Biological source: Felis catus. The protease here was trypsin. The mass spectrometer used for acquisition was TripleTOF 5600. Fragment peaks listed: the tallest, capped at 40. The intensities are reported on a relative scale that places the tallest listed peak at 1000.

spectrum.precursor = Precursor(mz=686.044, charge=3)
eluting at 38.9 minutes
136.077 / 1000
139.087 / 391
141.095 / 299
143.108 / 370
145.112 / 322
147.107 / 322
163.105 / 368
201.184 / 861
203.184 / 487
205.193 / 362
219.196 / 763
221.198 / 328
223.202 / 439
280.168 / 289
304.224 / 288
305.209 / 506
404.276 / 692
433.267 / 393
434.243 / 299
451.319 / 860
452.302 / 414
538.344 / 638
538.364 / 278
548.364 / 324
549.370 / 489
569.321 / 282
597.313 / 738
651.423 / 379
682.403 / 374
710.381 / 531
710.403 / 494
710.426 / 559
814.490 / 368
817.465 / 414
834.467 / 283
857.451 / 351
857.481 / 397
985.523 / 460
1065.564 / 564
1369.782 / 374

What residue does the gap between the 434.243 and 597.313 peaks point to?
The spacing of 163.070 matches tyrosine (Y), whose residue mass is 163.063.

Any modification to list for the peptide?
Yes - an iTRAQ 8-plex tag on the N-terminus and an iTRAQ 8-plex tag on K11.

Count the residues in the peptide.
Residues: 11.

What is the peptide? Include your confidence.
#1 (itraq8)-EYLFQEQYLSK(itraq8): 0.99

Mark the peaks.
451.32  y1
538.34  y2
651.42  y3
814.49  y4
434.24  b1
597.31  b2
710.40  b3
857.48  b4
985.52  b5
569.32  a2
682.40  a3
136.08  immonium Y
305.21  intact tag

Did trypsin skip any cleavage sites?
It has none.

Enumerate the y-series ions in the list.
y1, y2, y3 and y4.

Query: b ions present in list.
b1, b2, b3, b4 and b5.

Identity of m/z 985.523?
The peak at m/z 985.523 is b5: the first 5 residues (EYLFQ), charge 1+.